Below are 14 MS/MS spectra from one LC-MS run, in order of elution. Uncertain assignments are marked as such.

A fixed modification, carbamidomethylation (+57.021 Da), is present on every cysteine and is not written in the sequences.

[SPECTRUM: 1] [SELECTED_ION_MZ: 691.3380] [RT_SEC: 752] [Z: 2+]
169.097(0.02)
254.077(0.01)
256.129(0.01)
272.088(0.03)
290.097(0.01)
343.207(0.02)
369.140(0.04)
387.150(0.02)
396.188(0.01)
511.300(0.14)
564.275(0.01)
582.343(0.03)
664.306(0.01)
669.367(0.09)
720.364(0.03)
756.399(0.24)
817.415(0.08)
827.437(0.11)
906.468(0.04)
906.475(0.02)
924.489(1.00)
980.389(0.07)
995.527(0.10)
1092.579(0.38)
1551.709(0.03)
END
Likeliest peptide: (+27.99)-SSSPAPASSAPAPAR
Estimated probability: 85%
Alternative assignments: n/a
Matched intensity: 88%; Order not shown by the fragments: S1-S3, S9-A10, P11-A12, P13-R15
Explained peaks: [(343.207, "y3"), (511.300, "y5"), (669.367, "y7"), (756.399, "y8"), (827.437, "y9"), (924.489, "y10"), (995.527, "y11"), (1092.579, "y12"), (290.097, "b3"), (387.150, "b4"), (906.475, "y10-H2O"), (272.088, "b3-H2O"), (369.140, "b4-H2O"), (169.097, "int(PA)"), (256.129, "int(SPA)")]

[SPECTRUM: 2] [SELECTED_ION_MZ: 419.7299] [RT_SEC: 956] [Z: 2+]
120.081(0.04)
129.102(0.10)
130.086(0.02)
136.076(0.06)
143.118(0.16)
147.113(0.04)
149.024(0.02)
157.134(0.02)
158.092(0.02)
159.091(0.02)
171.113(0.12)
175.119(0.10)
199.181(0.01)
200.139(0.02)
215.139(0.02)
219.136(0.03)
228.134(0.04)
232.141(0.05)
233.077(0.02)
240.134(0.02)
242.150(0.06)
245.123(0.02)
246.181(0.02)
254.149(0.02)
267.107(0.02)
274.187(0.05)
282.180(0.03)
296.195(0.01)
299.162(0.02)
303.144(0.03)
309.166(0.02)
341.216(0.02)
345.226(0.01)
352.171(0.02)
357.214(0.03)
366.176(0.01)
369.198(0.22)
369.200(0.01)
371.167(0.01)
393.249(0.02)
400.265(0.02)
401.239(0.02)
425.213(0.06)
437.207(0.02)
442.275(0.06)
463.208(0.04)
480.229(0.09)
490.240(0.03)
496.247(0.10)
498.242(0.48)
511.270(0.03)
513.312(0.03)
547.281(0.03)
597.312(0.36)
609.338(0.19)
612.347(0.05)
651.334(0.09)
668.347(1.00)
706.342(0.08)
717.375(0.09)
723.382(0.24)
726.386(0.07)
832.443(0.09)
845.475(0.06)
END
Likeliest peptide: GLAVEHGR
Estimated probability: 99%
Alternative assignments: n/a
Matched intensity: 52%; Protein: Uncharacterized protein (CHLRE_09g415550v5, A8J4Z4); Termini: one end was not made by the enzyme; Order not shown by the fragments: G1-L2
Explained peaks: [(175.119, "y1"), (232.141, "y2"), (369.200, "y3"), (498.242, "y4"), (597.312, "y5"), (299.162, "y5²⁺"), (668.347, "y6"), (171.113, "b2"), (242.150, "b3"), (341.216, "b4"), (158.092, "y1-NH3"), (352.171, "y3-NH3"), (480.229, "y4-H2O"), (143.118, "a2"), (267.107, "int(EH)"), (366.176, "int(VEH)")]

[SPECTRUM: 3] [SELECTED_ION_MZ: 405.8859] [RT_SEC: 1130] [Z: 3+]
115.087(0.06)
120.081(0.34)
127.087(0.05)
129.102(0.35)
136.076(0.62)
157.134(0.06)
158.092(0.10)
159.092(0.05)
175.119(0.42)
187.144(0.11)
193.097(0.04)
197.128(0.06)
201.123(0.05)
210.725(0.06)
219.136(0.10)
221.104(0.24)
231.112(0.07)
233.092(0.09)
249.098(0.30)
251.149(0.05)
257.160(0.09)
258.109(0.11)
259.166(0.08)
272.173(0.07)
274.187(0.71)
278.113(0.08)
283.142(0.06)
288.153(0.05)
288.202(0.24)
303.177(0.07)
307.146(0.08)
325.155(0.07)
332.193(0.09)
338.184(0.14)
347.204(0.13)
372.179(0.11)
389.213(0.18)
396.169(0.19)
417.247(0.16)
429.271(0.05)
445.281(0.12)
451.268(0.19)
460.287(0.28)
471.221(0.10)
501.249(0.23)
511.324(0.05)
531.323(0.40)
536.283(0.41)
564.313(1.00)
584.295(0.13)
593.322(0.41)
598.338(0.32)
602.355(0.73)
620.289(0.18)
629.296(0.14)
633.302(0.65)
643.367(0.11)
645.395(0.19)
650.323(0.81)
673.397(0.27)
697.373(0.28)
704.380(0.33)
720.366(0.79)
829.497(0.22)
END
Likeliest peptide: AAAGEAAAAALTAR selected as M+1
Estimated probability: 90%
Alternative assignments: n/a
Matched intensity: 18%; Protein: Fe/B12 periplasmic-binding domain-containing protein (CHLRE_06g278168v5, A0A2K3DP07); Order not shown by the fragments: A1-A6, T12-A13
Explained peaks: [(175.119, "y1"), (347.204, "y3"), (460.287, "y4"), (531.323, "y5"), (602.355, "y6"), (673.397, "y7"), (471.221, "b6"), (158.092, "y1-NH3"), (257.160, "y5-H2O²⁺"), (115.087, "a2")]

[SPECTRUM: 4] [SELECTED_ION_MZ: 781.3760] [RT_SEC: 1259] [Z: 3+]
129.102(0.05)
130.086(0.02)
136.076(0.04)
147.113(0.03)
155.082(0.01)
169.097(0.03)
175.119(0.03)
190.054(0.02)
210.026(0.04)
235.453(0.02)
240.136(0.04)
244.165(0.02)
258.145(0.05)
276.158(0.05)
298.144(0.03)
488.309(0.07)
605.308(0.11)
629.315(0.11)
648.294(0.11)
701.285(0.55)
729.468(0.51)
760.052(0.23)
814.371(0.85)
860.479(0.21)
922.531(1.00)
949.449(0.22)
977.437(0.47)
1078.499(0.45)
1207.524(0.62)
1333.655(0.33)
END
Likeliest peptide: (+27.99)-TREGNDLYTEM(+15.99)KESGVIVEK
Estimated probability: 40%
Alternative assignments: n/a
Explained peaks: [(147.113, "y1"), (276.158, "y2"), (488.309, "y4"), (860.479, "y8"), (701.285, "b6"), (814.371, "b7"), (977.437, "b8"), (1078.499, "b9"), (1207.524, "b10"), (129.102, "y1-H2O"), (130.086, "y1-NH3"), (258.145, "y2-H2O"), (760.052, "precursor-CH4SO³⁺"), (136.076, "immonium Y")]

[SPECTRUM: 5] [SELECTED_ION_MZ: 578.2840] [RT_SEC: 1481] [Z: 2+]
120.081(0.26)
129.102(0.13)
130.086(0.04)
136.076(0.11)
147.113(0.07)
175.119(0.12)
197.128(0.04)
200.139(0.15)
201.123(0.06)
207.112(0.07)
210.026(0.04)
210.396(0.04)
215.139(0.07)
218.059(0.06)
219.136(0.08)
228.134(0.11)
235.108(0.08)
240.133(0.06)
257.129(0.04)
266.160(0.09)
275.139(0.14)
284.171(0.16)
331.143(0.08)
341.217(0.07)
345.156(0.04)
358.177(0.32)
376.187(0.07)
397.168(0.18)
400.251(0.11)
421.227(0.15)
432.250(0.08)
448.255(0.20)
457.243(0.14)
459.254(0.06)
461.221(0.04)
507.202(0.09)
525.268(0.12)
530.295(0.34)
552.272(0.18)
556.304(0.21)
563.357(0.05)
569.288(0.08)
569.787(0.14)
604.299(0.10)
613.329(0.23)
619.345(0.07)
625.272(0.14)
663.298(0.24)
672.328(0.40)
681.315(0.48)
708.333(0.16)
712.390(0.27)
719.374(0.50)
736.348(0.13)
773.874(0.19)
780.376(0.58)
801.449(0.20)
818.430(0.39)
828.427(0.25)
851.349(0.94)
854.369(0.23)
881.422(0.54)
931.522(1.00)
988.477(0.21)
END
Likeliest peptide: (+27.99)-VFTVEMHHK
Estimated probability: 90%
Alternative assignments: n/a
Matched intensity: 31%; Order not shown by the fragments: V1-F2
Explained peaks: [(147.113, "y1"), (284.171, "y2"), (421.227, "y3"), (552.272, "y4"), (681.315, "y5"), (780.376, "y6"), (881.422, "y7"), (275.139, "b2"), (376.187, "b3"), (604.299, "b5"), (129.102, "y1-H2O"), (130.086, "y1-NH3"), (266.160, "y2-H2O"), (663.298, "y5-H2O"), (257.129, "b2-H2O"), (358.177, "b3-H2O"), (457.243, "b4-H2O"), (120.081, "immonium F")]

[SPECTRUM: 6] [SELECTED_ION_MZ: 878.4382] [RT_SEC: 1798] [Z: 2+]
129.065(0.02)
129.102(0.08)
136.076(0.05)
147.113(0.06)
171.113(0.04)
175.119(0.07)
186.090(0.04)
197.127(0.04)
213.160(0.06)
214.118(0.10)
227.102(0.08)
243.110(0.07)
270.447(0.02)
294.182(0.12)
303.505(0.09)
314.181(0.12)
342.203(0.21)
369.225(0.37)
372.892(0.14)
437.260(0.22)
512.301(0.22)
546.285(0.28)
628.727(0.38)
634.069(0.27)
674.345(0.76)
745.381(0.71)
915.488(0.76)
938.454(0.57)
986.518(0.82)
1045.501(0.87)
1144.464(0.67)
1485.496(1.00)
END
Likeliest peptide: VGGAGPEAEAAVAGAAAAEGK selected as M+2
Estimated probability: 90%
Alternative assignments: n/a
Matched intensity: 39%; Order not shown by the fragments: V1-G3, A4-E9, A11-V12, G14-A15, A16-G20
Explained peaks: [(147.113, "y1"), (546.285, "y6"), (674.345, "y8"), (745.381, "y9"), (915.488, "y11"), (986.518, "y12"), (214.118, "b3"), (129.102, "a2"), (243.110, "int(GGAG)")]

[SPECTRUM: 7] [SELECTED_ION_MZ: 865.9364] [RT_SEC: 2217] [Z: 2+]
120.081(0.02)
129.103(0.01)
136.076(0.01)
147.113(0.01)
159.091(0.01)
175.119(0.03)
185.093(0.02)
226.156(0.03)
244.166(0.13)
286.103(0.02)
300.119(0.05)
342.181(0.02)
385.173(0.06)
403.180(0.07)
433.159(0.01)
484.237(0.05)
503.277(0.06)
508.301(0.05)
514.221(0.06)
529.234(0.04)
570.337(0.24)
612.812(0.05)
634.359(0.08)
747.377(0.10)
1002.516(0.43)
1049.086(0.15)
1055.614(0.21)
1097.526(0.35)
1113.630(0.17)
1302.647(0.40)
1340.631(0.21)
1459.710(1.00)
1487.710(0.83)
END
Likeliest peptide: (+27.99)-GVDVATTRPGDGVSFPK
Estimated probability: 35%
Alternative assignments: n/a
Explained peaks: [(147.113, "y1"), (244.166, "y2"), (634.359, "y6"), (185.093, "b2"), (300.119, "b3"), (1097.526, "b11"), (1340.631, "b14"), (1487.710, "b15"), (129.103, "y1-H2O"), (226.156, "y2-H2O"), (1459.710, "a15"), (120.081, "immonium F")]

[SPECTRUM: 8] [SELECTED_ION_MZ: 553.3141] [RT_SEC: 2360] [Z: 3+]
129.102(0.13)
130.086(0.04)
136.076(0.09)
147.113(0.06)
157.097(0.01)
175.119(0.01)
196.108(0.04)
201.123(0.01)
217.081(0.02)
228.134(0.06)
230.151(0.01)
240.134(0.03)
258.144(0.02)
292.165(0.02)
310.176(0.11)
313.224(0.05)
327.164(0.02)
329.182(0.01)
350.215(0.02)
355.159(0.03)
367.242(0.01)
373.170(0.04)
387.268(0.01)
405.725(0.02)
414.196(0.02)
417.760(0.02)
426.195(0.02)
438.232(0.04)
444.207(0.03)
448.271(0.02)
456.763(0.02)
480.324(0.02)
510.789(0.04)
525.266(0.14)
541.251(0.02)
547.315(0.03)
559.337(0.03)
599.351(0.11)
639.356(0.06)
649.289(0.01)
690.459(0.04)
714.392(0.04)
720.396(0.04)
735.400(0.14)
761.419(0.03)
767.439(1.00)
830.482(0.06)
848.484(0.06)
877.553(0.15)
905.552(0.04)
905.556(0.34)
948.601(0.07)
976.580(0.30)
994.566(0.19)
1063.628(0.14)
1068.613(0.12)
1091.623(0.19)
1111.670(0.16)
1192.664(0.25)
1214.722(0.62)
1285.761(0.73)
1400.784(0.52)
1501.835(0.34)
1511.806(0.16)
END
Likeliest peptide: (+27.99)-KTDAPLRLPISGAYK
Estimated probability: 90%
Alternative assignments: n/a
Matched intensity: 53%; Order not shown by the fragments: L6-R7
Explained peaks: [(147.113, "y1"), (310.176, "y2"), (438.232, "y4"), (525.266, "y5"), (735.400, "y7"), (848.484, "y8"), (559.337, "y10²⁺"), (1214.722, "y11"), (1285.761, "y12"), (1400.784, "y13"), (1501.835, "y14"), (157.097, "b1"), (258.144, "b2"), (373.170, "b3"), (444.207, "b4"), (405.725, "b7²⁺"), (510.789, "b9²⁺"), (639.356, "b12²⁺"), (1511.806, "b14"), (130.086, "y1-NH3"), (292.165, "y2-H2O"), (830.482, "y8-H2O"), (599.351, "y11-NH3²⁺"), (240.134, "b2-H2O"), (355.159, "b3-H2O"), (426.195, "b4-H2O"), (129.102, "a1"), (230.151, "a2"), (547.315, "precursor-H2O³⁺"), (201.123, "int(IS)"), (217.081, "int(TD)"), (329.182, "int(ISGA)"), (367.242, "int(PLR)"), (690.459, "int(PLRLPI)"), (136.076, "immonium Y")]

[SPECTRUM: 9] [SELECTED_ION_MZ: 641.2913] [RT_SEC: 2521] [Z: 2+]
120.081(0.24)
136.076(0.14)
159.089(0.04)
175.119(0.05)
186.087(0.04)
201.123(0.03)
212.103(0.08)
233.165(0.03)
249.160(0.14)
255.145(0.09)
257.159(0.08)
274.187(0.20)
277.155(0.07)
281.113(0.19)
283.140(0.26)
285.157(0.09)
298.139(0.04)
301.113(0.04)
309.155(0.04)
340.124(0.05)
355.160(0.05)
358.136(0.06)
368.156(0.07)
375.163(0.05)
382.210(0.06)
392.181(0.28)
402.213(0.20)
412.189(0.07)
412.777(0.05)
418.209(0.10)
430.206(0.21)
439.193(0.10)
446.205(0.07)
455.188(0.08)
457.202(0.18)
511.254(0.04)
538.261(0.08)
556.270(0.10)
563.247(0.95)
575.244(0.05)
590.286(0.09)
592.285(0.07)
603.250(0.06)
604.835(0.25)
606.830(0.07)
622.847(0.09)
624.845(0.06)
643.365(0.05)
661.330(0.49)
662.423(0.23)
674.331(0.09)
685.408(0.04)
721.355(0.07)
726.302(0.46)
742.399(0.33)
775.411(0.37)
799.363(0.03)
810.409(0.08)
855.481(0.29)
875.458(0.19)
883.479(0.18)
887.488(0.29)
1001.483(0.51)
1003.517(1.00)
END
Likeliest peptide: GDAGGVVYPGGAFD
Estimated probability: 90%
Alternative assignments: n/a
Matched intensity: 38%; Termini: one end was not made by the enzyme; Order not shown by the fragments: G1-G4, P9-A12, F13-D14
Explained peaks: [(281.113, "y2"), (563.247, "y6"), (726.302, "y7"), (301.113, "b4"), (358.136, "b5"), (457.202, "b6"), (556.270, "b7"), (1001.483, "b12"), (340.124, "b5-H2O"), (439.193, "b6-H2O"), (538.261, "b7-H2O"), (186.087, "int(AGG)"), (212.103, "int(PGG)"), (283.140, "int(PGGA)"), (285.157, "int(AGGV)"), (375.163, "int(YPGG)"), (430.206, "int(PGGAF)"), (120.081, "immonium F"), (136.076, "immonium Y")]

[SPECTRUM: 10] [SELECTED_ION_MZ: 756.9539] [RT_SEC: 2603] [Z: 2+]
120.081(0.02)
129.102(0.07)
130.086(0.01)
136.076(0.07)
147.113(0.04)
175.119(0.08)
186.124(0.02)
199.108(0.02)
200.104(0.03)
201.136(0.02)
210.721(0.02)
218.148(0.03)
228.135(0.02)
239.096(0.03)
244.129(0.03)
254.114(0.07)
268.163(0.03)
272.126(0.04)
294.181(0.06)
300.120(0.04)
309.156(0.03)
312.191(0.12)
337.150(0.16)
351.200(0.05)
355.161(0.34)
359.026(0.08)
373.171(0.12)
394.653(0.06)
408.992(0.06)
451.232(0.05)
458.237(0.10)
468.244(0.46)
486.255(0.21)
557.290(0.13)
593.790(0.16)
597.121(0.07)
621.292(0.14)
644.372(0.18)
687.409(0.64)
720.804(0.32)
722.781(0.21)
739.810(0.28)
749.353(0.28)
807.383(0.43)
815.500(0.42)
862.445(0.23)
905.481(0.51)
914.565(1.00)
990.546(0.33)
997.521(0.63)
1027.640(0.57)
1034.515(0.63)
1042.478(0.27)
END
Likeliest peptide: (+27.99)-VGSTLIVKPTIASAK
Estimated probability: 90%
Alternative assignments: n/a
Matched intensity: 42%; Order not shown by the fragments: V1-S3, P9-S13
Explained peaks: [(147.113, "y1"), (218.148, "y2"), (687.409, "y7"), (815.500, "y8"), (914.565, "y9"), (1027.640, "y10"), (272.126, "b3"), (373.171, "b4"), (486.255, "b5"), (129.102, "y1-H2O"), (130.086, "y1-NH3"), (254.114, "b3-H2O"), (355.161, "b4-H2O"), (468.244, "b5-H2O"), (244.129, "a3"), (294.181, "int(PTI-H2O)"), (312.191, "int(PTI)")]

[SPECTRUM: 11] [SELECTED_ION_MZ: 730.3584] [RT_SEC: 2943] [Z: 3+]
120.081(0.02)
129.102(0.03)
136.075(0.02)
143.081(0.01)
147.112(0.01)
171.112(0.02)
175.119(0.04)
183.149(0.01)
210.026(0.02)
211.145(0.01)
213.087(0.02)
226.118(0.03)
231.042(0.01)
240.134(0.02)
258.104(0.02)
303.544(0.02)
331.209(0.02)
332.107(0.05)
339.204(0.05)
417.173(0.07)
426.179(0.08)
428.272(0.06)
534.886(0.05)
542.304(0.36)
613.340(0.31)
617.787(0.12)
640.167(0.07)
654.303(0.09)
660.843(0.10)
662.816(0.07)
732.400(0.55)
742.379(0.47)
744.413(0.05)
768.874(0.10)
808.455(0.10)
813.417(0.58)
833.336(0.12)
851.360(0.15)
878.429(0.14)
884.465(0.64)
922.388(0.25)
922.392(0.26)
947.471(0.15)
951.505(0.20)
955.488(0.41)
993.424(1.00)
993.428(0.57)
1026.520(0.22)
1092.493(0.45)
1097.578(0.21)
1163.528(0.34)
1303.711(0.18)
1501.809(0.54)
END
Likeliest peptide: (+27.99)-HPESEATAAAVAAAAAEAPAAGAR
Estimated probability: 55%
Alternative assignments: HPESEAT(+27.99)AAAVAAAAAEAPAAGAR - 15%; HPES(+27.99)EATAAAVAAAAAEAPAAGAR - 15%
Too few site-determining ions to place the modification firmly.
Protein: C2H2-type domain-containing protein (CHLRE_03g152150v5, A8J2L0)
Explained peaks under the best match: [(175.119, "y1"), (542.304, "y6"), (613.340, "y7"), (742.379, "y8"), (813.417, "y9"), (884.465, "y10"), (955.488, "y11"), (1026.520, "y12"), (1097.578, "y13"), (851.360, "b8"), (426.179, "b8²⁺"), (922.392, "b9"), (993.428, "b10"), (1092.493, "b11"), (1163.528, "b12"), (617.787, "b13²⁺"), (660.843, "y16-H2O²⁺"), (833.336, "b8-H2O"), (417.173, "b8-H2O²⁺"), (143.081, "int(AA)"), (171.112, "int(AV)"), (240.134, "int(APA)")]

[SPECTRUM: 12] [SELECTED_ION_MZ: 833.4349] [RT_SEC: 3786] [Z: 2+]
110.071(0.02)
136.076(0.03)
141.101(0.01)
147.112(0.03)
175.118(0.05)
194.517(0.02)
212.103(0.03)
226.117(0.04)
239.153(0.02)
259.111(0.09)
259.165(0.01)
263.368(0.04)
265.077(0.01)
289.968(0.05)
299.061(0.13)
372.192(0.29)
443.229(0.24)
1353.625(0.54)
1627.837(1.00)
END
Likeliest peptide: (+27.99)-MVLAAAGAVNHDELVK
Estimated probability: 40%
Alternative assignments: n/a
Explained peaks: [(147.112, "y1"), (259.111, "b2"), (372.192, "b3"), (443.229, "b4"), (110.071, "immonium H")]

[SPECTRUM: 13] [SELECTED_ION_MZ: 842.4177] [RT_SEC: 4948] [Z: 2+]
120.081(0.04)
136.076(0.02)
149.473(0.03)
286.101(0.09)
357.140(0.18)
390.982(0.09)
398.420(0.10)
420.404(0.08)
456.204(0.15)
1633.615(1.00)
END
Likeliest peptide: (+27.99)-EQAVWALGNIAGDSPK
Estimated probability: 40%
Alternative assignments: n/a
Explained peaks: [(286.101, "b2"), (357.140, "b3"), (456.204, "b4")]

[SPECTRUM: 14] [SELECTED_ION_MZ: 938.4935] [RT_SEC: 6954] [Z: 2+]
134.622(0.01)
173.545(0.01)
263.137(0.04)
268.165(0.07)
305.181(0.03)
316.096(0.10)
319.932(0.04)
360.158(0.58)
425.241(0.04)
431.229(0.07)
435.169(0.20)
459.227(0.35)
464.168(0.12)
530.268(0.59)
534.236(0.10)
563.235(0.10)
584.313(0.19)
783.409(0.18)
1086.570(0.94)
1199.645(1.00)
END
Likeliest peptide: (+27.99)-LAM(+15.99)VAFLGFVAQHAATGK
Estimated probability: 40%
Alternative assignments: n/a
Explained peaks: [(305.181, "y3"), (584.313, "y6"), (783.409, "y8"), (1086.570, "y11"), (1199.645, "y12"), (360.158, "b3"), (459.227, "b4"), (530.268, "b5"), (431.229, "a4")]

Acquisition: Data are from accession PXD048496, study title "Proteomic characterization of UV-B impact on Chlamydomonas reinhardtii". The origin of the sample is Chlamydomonas reinhardtii. Conditions of this sample: material: cells, membrane-enriched pellet; treatment: UV-B; time: 16 h; medium: High Salt Medium. Proteins were cut into peptides with trypsin. Source instrument: Q Exactive HF.